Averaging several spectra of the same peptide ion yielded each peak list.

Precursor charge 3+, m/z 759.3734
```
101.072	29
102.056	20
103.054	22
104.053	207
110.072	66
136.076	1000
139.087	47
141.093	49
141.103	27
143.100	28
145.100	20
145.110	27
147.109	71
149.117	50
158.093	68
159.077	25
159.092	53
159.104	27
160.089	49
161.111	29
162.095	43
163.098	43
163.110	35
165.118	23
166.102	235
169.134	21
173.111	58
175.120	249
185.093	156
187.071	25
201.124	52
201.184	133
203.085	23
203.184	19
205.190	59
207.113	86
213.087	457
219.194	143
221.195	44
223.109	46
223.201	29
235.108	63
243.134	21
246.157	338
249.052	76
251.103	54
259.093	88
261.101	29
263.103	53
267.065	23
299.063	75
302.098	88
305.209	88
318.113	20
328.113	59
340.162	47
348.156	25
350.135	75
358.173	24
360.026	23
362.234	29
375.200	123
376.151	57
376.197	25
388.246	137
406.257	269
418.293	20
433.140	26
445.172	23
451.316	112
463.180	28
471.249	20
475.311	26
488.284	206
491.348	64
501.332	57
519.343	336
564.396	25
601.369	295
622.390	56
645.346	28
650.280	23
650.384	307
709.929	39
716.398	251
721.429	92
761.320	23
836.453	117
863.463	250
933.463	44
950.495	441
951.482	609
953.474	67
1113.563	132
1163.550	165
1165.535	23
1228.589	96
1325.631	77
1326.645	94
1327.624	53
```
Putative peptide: (itraq8)-TLMADDPDYSFDILEAR
Confidence: high
Molecular formula: C93[13C]7H154N23[15N]O34S; Share of listed intensity explained: 75%; Cleavages seen: 16 of 16; Protein: Putative L-lactate dehydrogenase operon regulatory protein (lldR, P0ACL7); Organism: Escherichia coli
Annotation:
ion	m/z
immonium E	102.056
immonium M	104.053
immonium Y	136.076
y(1)-NH3	158.093
int(AD-CO)	159.077
y(1)	175.120
int(DP-CO)	185.093
int(AD)	187.071
int(MA)	203.085
int(SF-CO)	207.113
int(DP)	213.087
int(YS-CO)	223.109
int(SF)	235.108
int(LE)	243.134
y(2)	246.157
int(YS)	251.103
int(FD)	263.103
int(ADD)	302.098
tag ion	305.209
int(MAD)	318.113
int(DDP)	328.113
int(SFD)	350.135
y(3)-NH3	358.173
y(3)	375.200
int(PDY)	376.151
y(3) iso1	376.197
b(1)	406.257
int(MADD)	433.140
int(PDYS)	463.180
int(DILE)	471.249
y(4)	488.284
a(2)	491.348
b(2)-H2O	501.332
b(2)	519.343
y(5)	601.369
a(3)	622.390
b(3)	650.384
y(6)	716.398
b(4)	721.429
b(5)	836.453
y(7)	863.463
b(6)-H2O	933.463
y(8)	950.495
b(6)	951.482
y(9)	1113.563
b(8)	1163.550
y(10)	1228.589
y(11)	1325.631
y(11) iso1	1326.645

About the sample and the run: Sampled organism(s): Escherichia coli. The experiment used HCD for fragmentation.